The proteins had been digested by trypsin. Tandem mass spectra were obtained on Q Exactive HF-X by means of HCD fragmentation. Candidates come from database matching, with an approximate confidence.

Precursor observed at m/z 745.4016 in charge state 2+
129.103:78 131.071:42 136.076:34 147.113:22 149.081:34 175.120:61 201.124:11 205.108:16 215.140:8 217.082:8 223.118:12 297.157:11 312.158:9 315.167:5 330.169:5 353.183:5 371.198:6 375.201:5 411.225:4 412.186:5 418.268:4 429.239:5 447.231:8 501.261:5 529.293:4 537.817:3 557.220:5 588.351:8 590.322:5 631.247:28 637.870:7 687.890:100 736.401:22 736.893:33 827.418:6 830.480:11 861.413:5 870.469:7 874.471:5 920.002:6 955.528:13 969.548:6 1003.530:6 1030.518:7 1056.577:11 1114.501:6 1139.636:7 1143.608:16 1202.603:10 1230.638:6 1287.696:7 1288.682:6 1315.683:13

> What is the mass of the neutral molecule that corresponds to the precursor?
The m/z less the proton mass (1.00728), all multiplied by 2, is 1488.789 Da.

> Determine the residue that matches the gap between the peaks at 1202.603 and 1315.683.
They sit 113.080 apart, and that matches leucine or isoleucine (L/I) (residue mass 113.084).

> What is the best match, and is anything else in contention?
DTLSSREIQTAIR [almost certain]

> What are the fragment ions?
175.120 = y1, 201.124 = int. LS, 215.140 = int. TL, 217.082 = b2, 312.158 = b3-H2O, 330.169 = b3, 588.351 = y5, 687.890 = y12^2, 736.401 = precursor-H2O^2, 736.893 = precursor-NH3^2, 830.480 = y7, 969.548 = y8-NH3, 1030.518 = b9, 1056.577 = y9-NH3, 1143.608 = y10-NH3, 1202.603 = b11, 1287.696 = a12, 1315.683 = b12

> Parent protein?
Histone H2B (PF3D7_1105100, Q8IIV1), residues 80 to 92.

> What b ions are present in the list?
b2, b3, b9, b11 and b12.

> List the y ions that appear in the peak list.
y1, y5, y7 and y12.

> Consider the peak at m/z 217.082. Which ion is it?
The peak at m/z 217.082 is the ion b2, which here means the first 2 residues (DT), charge 1+.